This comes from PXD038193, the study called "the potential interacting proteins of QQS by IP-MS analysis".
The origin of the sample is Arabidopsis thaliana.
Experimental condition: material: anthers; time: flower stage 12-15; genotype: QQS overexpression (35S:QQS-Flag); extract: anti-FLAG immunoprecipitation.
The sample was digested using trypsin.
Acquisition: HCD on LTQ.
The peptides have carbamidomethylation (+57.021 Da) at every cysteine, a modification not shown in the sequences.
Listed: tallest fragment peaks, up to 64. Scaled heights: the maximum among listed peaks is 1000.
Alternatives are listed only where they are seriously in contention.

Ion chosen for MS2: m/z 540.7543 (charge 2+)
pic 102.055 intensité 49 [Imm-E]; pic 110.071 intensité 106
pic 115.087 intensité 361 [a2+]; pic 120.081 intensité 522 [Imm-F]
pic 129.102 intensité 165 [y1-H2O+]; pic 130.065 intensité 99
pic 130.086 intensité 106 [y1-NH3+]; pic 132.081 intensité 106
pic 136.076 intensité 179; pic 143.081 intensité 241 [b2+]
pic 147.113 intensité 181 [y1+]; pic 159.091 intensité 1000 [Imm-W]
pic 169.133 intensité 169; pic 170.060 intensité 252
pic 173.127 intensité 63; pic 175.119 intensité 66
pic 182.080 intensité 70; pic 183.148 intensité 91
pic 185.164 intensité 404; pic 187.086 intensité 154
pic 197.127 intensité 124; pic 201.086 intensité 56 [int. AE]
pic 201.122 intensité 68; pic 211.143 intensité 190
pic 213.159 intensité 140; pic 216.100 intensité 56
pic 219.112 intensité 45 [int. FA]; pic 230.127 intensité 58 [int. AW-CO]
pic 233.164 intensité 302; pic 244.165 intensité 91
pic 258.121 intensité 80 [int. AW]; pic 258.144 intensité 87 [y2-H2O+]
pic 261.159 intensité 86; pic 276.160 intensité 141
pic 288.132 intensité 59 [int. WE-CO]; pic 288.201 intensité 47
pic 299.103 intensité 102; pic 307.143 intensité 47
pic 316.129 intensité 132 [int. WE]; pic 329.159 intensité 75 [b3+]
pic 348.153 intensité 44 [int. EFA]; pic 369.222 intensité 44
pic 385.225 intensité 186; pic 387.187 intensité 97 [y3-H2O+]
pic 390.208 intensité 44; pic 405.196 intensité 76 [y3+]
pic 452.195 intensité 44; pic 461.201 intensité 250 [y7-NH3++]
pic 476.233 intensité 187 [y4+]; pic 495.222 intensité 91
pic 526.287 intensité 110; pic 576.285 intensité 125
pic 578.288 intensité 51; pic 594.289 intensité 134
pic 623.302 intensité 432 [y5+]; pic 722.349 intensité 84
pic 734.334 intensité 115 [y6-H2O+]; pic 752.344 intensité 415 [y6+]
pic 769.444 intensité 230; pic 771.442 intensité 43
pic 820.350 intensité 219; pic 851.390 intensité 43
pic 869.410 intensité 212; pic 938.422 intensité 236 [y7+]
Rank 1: AAWEFAEEK
ID confidence: near certain
Modified residues: none; Molecular formula: C50H69N11O16; Error: +1.5 ppm; Cleavages seen: 6 of 8; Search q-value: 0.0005; Neutral mass: 1079.494 Da; Order not fixed by the main ion series: none